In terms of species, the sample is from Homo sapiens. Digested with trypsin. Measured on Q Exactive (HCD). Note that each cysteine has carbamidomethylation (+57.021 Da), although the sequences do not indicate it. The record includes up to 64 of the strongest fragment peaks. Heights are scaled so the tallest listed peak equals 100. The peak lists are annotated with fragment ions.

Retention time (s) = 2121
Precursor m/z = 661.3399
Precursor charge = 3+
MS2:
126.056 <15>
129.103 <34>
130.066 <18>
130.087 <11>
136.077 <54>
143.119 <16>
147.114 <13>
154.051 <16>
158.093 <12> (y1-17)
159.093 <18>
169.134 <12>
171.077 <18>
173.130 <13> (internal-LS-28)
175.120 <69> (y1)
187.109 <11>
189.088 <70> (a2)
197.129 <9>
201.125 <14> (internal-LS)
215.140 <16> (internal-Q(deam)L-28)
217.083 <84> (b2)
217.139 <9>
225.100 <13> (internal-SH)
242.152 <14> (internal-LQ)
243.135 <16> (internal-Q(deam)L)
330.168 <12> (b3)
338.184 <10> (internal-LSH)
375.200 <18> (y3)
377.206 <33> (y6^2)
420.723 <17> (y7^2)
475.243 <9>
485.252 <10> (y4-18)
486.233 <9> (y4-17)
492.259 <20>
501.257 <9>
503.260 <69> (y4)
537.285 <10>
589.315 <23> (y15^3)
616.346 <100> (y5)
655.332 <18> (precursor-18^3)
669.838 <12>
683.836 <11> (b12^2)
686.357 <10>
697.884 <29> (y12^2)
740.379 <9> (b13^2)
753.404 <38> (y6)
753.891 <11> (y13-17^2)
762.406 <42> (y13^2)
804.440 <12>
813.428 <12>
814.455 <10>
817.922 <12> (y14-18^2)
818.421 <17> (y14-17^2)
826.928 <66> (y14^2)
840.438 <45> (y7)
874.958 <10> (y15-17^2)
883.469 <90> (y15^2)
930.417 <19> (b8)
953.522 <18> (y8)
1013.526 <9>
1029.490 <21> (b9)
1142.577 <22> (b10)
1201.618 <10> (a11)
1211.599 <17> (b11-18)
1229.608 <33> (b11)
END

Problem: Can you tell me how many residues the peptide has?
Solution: 17 residues.

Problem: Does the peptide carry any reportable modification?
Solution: Yes, the following: deamidation on Q2 and deamidation on Q16.

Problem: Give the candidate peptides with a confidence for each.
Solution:
- SQ(deam)LEEGREVLSHLQAQ(deam)R (95%)